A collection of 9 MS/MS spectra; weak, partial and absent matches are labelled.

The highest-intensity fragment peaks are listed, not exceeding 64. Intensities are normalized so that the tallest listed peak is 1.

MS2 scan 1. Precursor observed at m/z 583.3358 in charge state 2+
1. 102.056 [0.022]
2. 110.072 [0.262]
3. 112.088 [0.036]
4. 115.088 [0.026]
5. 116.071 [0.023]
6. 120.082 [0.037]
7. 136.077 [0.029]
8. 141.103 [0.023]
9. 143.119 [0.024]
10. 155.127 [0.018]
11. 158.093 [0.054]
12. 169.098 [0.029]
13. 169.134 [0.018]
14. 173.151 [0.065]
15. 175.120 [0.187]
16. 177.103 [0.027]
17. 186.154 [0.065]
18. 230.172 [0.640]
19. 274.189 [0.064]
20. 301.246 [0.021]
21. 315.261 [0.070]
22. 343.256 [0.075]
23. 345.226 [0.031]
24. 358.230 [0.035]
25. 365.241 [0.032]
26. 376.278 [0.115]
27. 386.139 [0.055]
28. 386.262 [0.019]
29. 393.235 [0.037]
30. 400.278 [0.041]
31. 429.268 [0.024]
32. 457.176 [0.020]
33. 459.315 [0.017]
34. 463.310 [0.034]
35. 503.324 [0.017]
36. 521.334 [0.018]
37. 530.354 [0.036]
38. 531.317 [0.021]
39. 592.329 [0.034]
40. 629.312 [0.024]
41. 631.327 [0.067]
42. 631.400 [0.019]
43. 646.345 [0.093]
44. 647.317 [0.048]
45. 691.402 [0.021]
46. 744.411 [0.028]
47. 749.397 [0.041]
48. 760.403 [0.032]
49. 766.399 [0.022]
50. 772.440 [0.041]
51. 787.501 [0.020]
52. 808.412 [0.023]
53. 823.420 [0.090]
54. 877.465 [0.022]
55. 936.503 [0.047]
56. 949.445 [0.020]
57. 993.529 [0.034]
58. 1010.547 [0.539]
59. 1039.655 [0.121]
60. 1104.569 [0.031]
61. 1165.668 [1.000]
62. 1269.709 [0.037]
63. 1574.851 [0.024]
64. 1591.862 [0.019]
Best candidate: [TMT6plex]-LGMDGSK[TMT6plex]
Confidence: likely, 75%
Annotation: 230.172 tag ion; 315.261 a1; 343.256 b1; 376.278 y1; 400.278 b2; 463.310 y2; 503.324 a3; 531.317 b3; 646.345 b4; 766.399 y5; 823.420 y6; 1165.668 precursor

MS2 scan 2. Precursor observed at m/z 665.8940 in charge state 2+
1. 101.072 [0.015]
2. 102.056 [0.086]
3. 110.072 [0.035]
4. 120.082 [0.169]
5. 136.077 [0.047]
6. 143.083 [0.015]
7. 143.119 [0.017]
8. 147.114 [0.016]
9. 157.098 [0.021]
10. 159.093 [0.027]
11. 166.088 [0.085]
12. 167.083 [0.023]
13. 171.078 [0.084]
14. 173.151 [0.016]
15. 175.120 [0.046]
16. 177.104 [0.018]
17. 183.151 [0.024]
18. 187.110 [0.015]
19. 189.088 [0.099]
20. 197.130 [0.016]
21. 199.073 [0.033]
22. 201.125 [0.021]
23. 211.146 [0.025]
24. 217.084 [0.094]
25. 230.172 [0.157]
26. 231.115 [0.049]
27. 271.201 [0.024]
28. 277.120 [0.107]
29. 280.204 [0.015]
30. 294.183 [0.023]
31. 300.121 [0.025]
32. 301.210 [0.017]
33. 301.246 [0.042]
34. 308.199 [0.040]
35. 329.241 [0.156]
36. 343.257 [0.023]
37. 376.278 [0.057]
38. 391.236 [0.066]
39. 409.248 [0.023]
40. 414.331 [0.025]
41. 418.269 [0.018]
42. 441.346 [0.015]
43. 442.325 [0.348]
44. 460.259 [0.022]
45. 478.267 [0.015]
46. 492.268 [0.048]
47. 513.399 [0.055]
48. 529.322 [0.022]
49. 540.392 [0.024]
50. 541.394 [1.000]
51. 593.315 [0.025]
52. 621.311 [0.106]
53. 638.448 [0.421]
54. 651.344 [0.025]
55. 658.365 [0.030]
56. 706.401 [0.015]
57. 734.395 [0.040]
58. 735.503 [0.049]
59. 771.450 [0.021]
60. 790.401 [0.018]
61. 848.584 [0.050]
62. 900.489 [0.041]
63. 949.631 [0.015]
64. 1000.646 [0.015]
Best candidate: [TMT6plex]-VIVPPLTSEF
Confidence: near certain, 99%
Chemical formula: C61[13C]4H104N11[15N]O17
Calculated monoisotopic mass: 1329.7747 Da
Explained intensity: 75%
Cleavage: one end was not made by the enzyme
Annotation: 102.056 Imm-E; 120.082 Imm-F; 166.088 y1; 171.078 internal TS-H2O; 183.151 internal PL-CO; 189.088 internal TS; 197.130 internal VP; 199.073 internal SE-H2O; 211.146 internal PL; 217.084 internal SE; 230.172 tag ion; 277.120 y2-H2O; 294.183 internal VPP; 301.246 a1; 308.199 internal PPL; 329.241 b1; 409.248 internal PPLT; 414.331 a2; 442.325 b2; 513.399 a3; 541.394 b3; 638.448 b4; 735.503 b5; 790.401 y7; 848.584 b6; 949.631 b7

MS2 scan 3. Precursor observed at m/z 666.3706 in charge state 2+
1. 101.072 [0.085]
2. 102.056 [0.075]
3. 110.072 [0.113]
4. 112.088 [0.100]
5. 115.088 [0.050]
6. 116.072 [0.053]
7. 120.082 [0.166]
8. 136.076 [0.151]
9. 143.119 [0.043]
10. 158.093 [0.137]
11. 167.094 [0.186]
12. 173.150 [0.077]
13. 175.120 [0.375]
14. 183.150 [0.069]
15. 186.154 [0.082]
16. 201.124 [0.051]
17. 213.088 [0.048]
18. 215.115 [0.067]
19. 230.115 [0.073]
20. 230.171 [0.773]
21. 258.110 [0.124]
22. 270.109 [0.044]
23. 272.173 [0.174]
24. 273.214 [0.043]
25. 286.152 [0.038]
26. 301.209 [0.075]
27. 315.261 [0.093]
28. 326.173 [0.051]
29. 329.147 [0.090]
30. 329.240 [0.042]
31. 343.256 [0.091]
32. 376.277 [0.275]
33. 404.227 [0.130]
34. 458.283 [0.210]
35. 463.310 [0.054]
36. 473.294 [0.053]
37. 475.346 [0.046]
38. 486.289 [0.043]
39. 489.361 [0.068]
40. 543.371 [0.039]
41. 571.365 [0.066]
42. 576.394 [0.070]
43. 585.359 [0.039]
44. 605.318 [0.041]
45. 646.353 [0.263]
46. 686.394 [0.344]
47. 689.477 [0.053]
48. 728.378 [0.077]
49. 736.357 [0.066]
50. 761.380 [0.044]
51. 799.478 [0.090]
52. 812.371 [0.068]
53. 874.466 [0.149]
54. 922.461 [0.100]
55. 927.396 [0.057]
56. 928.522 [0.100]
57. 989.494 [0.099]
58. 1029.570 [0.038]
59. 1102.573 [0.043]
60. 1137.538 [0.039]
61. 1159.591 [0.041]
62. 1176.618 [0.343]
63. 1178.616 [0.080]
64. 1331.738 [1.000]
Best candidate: [TMT6plex]-IDIDIETAGR
Confidence: near certain, 99%
Chemical formula: C54[13C]4H99N14[15N]O20
Calculated monoisotopic mass: 1330.7295 Da
Explained intensity: 56%
Cleavage: one end was not made by the enzyme
Annotation: 102.056 Imm-E; 112.088 Imm-R-NH3; 158.093 y1-NH3; 175.120 y1; 215.115 y2-NH3; 230.115 internal TAG; 230.171 tag ion; 286.152 y3-NH3; 315.261 a1; 343.256 b1; 404.227 y4; 458.283 b2; 543.371 a3; 571.365 b3; 646.353 y6; 686.394 b4; 761.380 y7; 799.478 b5; 874.466 y8; 928.522 b6; 989.494 y9; 1029.570 b7; 1331.738 precursor

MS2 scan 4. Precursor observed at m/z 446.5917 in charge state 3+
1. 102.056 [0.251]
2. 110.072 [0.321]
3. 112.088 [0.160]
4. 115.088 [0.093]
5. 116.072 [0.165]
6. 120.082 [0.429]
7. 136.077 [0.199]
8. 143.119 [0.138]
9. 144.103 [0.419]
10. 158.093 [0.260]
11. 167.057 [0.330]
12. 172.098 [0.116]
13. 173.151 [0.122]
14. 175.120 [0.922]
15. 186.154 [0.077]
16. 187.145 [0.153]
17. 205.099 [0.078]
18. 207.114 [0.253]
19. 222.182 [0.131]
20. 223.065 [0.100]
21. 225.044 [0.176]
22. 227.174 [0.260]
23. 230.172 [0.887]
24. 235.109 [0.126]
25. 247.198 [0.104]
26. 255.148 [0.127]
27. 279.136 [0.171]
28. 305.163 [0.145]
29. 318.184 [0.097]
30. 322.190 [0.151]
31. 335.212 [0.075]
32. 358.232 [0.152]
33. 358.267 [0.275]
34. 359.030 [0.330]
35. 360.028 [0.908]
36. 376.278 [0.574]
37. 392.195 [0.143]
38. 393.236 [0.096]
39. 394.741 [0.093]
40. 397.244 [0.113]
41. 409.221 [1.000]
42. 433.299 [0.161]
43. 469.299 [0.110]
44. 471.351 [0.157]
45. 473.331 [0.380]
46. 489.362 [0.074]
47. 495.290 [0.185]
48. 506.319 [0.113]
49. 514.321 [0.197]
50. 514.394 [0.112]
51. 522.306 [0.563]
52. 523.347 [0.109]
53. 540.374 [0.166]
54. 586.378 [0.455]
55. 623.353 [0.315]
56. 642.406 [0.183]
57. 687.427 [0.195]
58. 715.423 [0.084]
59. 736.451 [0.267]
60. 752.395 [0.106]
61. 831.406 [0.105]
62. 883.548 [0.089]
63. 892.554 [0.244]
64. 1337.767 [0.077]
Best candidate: K[TMT6plex]LDETISFR
Confidence: likely, 75%
Also possible: [TMT6plex]-KLDETISFR, long shot, 20%
Too few site-determining ions to place the modification firmly.
Annotation (top candidate): 102.056 Imm-E; 112.088 Imm-R-NH3; 120.082 Imm-F; 158.093 y1-NH3; 175.120 y1; 227.174 b2-H2O²⁺; 230.172 tag ion; 305.163 y2-NH3; 322.190 y2; 392.195 y3-NH3; 409.221 y3; 471.351 b2; 522.306 y4; 586.378 b3; 623.353 y5; 687.427 a4; 715.423 b4; 752.395 y6; 1337.767 precursor

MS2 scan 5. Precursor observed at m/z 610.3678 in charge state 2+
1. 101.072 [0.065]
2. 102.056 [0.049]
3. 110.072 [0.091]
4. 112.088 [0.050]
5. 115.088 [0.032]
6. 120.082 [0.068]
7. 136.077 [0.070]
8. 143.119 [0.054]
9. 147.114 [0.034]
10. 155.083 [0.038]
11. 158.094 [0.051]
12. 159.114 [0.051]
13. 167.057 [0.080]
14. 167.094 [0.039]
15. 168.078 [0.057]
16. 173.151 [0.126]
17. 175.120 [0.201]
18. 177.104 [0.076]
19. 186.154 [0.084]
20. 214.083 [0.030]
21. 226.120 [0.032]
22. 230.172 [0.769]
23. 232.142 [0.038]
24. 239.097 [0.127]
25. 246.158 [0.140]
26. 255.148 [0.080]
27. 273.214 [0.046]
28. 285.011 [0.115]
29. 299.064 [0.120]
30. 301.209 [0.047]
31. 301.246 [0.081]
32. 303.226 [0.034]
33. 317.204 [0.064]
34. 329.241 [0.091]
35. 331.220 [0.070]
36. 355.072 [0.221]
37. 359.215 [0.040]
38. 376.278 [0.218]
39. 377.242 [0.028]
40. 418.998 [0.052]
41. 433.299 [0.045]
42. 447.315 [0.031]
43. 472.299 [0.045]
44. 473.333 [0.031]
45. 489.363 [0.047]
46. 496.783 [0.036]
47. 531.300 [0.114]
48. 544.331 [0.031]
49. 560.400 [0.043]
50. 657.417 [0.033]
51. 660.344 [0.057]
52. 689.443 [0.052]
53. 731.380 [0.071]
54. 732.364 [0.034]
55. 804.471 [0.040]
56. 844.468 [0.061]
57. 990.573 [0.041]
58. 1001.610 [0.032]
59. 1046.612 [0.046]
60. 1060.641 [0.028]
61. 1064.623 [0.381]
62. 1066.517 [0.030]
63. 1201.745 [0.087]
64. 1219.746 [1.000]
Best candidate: [TMT6plex]-SVDEALK[TMT6plex]
Confidence: very likely, 90%
Chemical formula: C48[13C]8H96N10[15N]2O17
Calculated monoisotopic mass: 1218.7225 Da
Explained intensity: 26%
Cleavage: one end was not made by the enzyme
Annotation: 102.056 Imm-E; 230.172 tag ion; 317.204 b1; 376.278 y1; 489.363 y2; 531.300 b3; 560.400 y3; 660.344 b4; 689.443 y4; 731.380 b5; 804.471 y5; 844.468 b6

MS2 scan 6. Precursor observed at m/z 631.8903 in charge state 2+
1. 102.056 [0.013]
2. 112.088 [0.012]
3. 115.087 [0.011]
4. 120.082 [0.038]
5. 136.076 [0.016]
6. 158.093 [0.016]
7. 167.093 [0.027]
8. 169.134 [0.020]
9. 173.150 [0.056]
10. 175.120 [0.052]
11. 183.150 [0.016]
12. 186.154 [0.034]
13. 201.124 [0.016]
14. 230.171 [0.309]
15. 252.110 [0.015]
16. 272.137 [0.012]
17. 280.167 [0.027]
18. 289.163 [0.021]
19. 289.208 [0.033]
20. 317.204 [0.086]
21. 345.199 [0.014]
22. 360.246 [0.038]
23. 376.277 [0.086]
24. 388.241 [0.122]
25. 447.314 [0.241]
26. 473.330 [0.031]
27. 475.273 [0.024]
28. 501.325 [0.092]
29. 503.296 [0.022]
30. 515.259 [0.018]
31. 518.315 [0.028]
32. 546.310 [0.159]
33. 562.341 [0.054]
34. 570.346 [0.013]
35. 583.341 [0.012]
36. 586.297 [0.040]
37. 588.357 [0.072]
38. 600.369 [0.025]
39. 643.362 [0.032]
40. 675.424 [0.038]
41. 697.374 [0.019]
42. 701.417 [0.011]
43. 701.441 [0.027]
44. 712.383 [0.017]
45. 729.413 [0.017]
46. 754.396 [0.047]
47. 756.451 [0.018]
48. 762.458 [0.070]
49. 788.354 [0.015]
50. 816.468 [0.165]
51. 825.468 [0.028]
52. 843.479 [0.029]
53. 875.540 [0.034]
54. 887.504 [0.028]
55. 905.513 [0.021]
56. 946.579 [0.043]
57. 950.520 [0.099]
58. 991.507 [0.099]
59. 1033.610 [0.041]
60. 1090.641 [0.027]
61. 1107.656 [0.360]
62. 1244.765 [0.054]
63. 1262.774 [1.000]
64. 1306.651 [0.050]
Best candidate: [TMT6plex]-SALSLDAK[TMT6plex]
Confidence: near certain, 99%
Chemical formula: C50[13C]8H101N11[15N]2O17
Calculated monoisotopic mass: 1261.7647 Da
Explained intensity: 60%
Cleavage: one end was not made by the enzyme
Annotation: 230.171 tag ion; 289.208 a1; 317.204 b1; 360.246 a2; 376.277 y1; 388.241 b2; 447.314 y2; 473.330 a3; 501.325 b3; 562.341 y3; 570.346 b4-H2O; 588.357 b4; 675.424 y4; 701.441 b5; 762.458 y5; 816.468 b6; 875.540 y6; 887.504 b7; 946.579 y7; 1262.774 precursor

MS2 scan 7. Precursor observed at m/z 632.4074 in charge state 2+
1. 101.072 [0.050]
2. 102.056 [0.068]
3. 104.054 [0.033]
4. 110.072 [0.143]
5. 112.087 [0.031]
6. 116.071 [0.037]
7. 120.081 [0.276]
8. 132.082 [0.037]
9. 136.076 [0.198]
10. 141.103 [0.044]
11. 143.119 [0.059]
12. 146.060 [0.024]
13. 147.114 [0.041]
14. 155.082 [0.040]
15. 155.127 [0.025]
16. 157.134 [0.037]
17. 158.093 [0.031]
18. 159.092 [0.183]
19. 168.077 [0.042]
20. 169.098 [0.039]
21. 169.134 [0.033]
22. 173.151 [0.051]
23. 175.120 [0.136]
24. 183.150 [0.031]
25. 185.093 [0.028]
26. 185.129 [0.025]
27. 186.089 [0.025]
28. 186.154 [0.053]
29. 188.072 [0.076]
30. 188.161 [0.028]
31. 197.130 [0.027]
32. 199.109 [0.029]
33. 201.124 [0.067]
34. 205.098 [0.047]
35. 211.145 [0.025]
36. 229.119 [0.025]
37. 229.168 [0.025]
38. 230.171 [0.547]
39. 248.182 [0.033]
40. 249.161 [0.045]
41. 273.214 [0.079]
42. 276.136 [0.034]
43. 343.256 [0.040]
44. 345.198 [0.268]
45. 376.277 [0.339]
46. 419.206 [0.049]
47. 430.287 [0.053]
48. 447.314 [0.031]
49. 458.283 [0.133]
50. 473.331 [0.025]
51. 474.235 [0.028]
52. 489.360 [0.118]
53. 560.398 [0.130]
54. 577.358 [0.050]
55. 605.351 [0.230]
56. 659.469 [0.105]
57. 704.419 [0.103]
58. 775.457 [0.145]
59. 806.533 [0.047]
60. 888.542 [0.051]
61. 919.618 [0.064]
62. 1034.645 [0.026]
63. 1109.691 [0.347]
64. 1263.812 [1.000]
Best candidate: [TMT6plex]-DLFVALK[TMT6plex]
Confidence: near certain, 99%
Chemical formula: C55[13C]8H104N10[15N]2O14
Calculated monoisotopic mass: 1262.8004 Da
Explained intensity: 58%
Cleavage: one end was not made by the enzyme
Annotation: 120.081 Imm-F; 230.171 tag ion; 345.198 b1; 376.277 y1; 430.287 a2; 458.283 b2; 489.360 y2; 560.398 y3; 577.358 a3; 605.351 b3; 659.469 y4; 704.419 b4; 775.457 b5; 806.533 y5; 888.542 b6; 919.618 y6; 1263.812 precursor

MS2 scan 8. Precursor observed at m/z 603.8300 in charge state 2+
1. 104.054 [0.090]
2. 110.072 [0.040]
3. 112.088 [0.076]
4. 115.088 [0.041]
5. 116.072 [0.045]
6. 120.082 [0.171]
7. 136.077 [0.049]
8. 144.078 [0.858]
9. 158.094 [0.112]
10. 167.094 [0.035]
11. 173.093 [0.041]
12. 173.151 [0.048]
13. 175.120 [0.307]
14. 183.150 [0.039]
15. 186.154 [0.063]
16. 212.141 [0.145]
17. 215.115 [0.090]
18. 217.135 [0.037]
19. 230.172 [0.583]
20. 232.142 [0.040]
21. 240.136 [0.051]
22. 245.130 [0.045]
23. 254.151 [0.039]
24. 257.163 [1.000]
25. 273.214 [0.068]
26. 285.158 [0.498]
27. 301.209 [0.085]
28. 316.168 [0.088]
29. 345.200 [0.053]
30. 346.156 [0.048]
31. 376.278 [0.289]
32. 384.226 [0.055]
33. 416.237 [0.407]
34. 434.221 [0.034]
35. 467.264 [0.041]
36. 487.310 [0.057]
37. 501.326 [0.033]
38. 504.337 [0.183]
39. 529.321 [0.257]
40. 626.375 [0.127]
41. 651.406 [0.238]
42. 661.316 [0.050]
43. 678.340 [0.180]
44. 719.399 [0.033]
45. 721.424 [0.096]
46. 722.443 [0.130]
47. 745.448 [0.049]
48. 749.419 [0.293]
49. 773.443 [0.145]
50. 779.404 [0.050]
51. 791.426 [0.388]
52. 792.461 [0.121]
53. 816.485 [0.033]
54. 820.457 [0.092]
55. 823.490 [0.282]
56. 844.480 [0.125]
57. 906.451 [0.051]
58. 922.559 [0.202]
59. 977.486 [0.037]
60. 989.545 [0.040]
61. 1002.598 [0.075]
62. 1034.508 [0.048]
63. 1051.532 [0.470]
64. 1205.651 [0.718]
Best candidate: [TMT6plex]-ADLPFAMGR
Confidence: near certain, 99%
Chemical formula: C51[13C]4H88N13[15N]O14S
Calculated monoisotopic mass: 1205.6430 Da
Explained intensity: 35%
Cleavage: one end was not made by the enzyme
Annotation: 104.054 Imm-M; 112.088 Imm-R-NH3; 120.082 Imm-F; 158.094 y1-NH3; 175.120 y1; 215.115 y2-NH3; 230.172 tag ion; 232.142 y2; 273.214 a1; 301.209 b1; 316.168 internal PFA; 346.156 y3-NH3; 416.237 b2; 434.221 y4; 501.326 a3; 529.321 b3; 626.375 b4; 661.316 y6-NH3; 678.340 y6; 745.448 a5; 773.443 b5; 791.426 y7; 816.485 a6; 844.480 b6; 906.451 y8

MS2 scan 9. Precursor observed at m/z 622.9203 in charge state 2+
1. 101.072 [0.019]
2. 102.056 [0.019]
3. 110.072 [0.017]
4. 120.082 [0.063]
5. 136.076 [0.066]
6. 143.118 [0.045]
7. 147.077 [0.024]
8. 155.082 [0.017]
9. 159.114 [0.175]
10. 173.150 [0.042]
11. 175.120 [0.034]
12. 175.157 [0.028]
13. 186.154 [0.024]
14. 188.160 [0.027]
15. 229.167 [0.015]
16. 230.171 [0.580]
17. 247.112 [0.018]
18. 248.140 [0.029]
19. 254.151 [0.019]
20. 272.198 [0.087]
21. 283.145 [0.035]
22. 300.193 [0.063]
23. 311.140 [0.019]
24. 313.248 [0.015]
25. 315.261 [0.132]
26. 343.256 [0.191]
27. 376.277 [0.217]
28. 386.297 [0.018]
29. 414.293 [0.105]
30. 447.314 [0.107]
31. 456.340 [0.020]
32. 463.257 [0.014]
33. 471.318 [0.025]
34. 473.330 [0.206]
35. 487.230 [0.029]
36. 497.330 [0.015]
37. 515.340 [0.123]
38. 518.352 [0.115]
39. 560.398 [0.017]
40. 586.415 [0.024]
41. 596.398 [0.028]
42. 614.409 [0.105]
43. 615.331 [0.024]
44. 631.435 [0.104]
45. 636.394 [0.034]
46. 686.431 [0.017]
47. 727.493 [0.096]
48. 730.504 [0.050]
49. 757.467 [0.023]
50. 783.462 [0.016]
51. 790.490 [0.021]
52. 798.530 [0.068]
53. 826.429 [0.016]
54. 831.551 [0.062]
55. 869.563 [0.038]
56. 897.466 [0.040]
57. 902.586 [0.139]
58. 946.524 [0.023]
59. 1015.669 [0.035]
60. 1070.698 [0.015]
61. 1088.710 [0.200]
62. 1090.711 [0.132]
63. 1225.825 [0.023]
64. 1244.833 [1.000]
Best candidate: [TMT6plex]-IATVLAAK[TMT6plex]
Confidence: near certain, 99%
Chemical formula: C52[13C]8H107N11[15N]2O14
Calculated monoisotopic mass: 1243.8270 Da
Explained intensity: 64%
Cleavage: one end was not made by the enzyme
Annotation: 230.171 tag ion; 315.261 a1; 343.256 b1; 376.277 y1; 386.297 a2; 414.293 b2; 447.314 y2; 497.330 b3-H2O; 515.340 b3; 518.352 y3; 586.415 a4; 596.398 b4-H2O; 614.409 b4; 631.435 y4; 727.493 b5; 730.504 y5; 798.530 b6; 831.551 y6; 869.563 b7; 902.586 y7; 1244.833 precursor

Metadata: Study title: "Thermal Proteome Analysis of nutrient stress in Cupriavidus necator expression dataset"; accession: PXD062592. Source species: Cupriavidus necator H16. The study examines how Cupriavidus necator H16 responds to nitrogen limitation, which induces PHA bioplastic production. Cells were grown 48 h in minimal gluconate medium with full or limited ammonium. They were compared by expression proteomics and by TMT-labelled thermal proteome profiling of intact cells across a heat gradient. The sample was digested using trypsin. The instrument used was Q Exactive. These are deconvoluted peaks, so an ion of higher charge, the precursor included, can appear at its 1+ m/z.